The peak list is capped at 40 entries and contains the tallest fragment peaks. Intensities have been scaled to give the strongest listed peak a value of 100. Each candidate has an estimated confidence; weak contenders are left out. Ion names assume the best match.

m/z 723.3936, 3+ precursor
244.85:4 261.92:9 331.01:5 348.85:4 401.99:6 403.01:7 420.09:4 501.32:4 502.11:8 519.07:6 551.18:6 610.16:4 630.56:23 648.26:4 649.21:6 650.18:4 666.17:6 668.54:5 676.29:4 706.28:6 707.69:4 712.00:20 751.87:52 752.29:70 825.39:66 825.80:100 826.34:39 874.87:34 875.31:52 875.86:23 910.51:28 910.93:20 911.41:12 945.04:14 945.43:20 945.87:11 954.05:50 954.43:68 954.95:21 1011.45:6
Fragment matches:
b2-17	244.85
b2	261.92
b3-18	331.01
b3	348.85
b4-17	403.01
b4	420.09
b5-17	502.11
b5	519.07
y19-18^3 or y19-17^3	630.56
b6-18	648.26
b6-17	649.21
b6	666.17
y15^2	752.29
y16^2	825.80
y17^2	875.31
y18^2	910.51
y19-18^2	945.04
y19^2	954.43
Ranking:
  FNSAVFPGLQGGPLMHIIAAK 90%
Mods: none | Molecular formula: C101H158N26O25S | Monoisotopic mass: 2167.1612 Da | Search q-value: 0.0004 | Order taken from the database: F1-N2, P7-K21

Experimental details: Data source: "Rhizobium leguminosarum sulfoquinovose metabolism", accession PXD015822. The specimen is from Rhizobium cf. leguminosarum. The sample: material: whole cell lysate; treatment: sulfoquinovose. The sample was digested using trypsin. Instrument: LTQ Orbitrap Elite (fragmentation by CID). The fragment scans are low resolution (about ±0.5 m/z).